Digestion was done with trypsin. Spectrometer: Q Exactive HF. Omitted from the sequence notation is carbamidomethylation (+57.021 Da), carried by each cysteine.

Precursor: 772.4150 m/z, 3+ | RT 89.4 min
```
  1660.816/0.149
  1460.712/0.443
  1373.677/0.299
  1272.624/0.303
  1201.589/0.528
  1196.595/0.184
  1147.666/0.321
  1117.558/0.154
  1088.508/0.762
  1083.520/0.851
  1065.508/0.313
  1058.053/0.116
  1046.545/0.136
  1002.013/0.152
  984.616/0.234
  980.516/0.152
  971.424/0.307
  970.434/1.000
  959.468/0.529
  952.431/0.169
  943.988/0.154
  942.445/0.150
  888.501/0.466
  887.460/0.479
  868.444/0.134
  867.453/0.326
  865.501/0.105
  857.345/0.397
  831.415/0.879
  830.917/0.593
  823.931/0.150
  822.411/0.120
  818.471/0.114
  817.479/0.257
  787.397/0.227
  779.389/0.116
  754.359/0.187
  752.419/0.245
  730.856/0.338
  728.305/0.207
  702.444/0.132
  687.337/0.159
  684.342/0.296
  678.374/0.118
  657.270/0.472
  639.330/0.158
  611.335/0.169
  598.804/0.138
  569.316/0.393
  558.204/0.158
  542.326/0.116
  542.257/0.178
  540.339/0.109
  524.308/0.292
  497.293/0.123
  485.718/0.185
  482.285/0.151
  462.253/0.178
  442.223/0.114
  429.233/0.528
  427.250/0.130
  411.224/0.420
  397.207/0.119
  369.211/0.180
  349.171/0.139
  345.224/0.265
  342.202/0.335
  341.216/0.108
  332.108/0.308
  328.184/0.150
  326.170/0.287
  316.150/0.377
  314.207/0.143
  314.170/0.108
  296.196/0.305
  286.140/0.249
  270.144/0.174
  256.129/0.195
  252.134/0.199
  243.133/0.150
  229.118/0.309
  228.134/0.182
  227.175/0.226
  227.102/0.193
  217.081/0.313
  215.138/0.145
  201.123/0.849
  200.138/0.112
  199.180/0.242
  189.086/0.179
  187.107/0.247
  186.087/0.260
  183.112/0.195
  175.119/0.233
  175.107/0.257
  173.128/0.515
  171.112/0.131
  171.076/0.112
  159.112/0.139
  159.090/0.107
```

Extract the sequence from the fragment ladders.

Neutral mass 2314.223 Da (precursor m/z 772.4150, 3+).

y-ion ladder, read starting at the C-terminus, from H2O plus a proton (19.018):
y1 175.119: +156.101 = R
y3 345.224: +170.105 = a gap, perhaps A + V, or G + L/I
y4 482.285: +137.061 = H
y5 569.316: +87.031 = S
y6 684.342: +115.026 = D
y7 831.415: +147.073 = F
y8 959.468: +128.053 = Q
y9 1088.508: +129.040 = E
y10 1201.589: +113.081 = L/I
y11 1272.624: +71.035 = A
y12 1373.677: +101.053 = T
y13 1460.712: +87.035 = S
y15 1660.816: +200.104 = a gap, perhaps L/I + S, or T + V
From: last y ion; to: whole peptide (MH+); difference: 654.41 = a gap that this step does not resolve

Reading from the N-terminal end, the b series starts at a proton (1.007):
b2 201.123: +200.116 = a gap, perhaps L/I + S, or T + V
b3 314.207: +113.084 = L/I
b4 429.233: +115.026 = D

Between the cleavages of b 429.233 and y 1660.816, by the precursor mass: 226.19 = a gap that this step does not resolve

These singly charged ions give only part of the sequence: <gap 200.116>LD<gap 226.19><gap 200.104>STALEQFDSH<gap 170.105>R. Read L as L or I.

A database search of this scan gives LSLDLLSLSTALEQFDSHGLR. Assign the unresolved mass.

200.116: LS, 200.116 by calculation
226.19: LL, 226.168 by calculation
200.104: SL, 200.116 by calculation
170.105: GL, 170.106 by calculation
Total: 2314.217 Da calculated, 2314.223 Da from the precursor.

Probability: 99%
Peak identities: 175.119: y1, 345.224: y3, 482.285: y4, 569.316: y5, 684.342: y6, 831.415: y7, 959.468: y8, 1088.508: y9, 1201.589: y10, 1272.624: y11, 1373.677: y12, 687.337: y12 2+, 1460.712: y13, 730.856: y13 2+, 787.397: y14 2+, 1660.816: y15, 830.917: y15 2+, 887.460: y16 2+, 943.988: y17 2+, 1058.053: y19 2+, 201.123: b2, 314.207: b3, 429.233: b4, 942.445: y8-NH3, 822.411: y15-NH3 2+, 183.112: b2-H2O, 296.196: b3-H2O, 411.224: b4-H2O, 524.308: b5-H2O, 173.128: a2, 171.076: internal ST-H2O, 171.112: internal GL, 189.086: internal ST, 199.180: internal LL-CO, 215.138: internal LE-CO, 227.175: internal LL, 229.118: internal LD, 243.133: internal LE, 314.170: internal ALE, 316.150: internal SLD, 342.202: internal LDL
Likely interfering peptide: SEDPEVAELIISSVG, charge 2, m/z 772.89; its peaks: 175.107: y2, 217.081: b2, 332.108: b3, 349.171: y4, 462.253: y5, 558.204: b5, 657.270: b6, 728.305: b7, 857.345: b8, 888.501: y9, 970.434: b9, 1083.520: b10, 1196.595: b11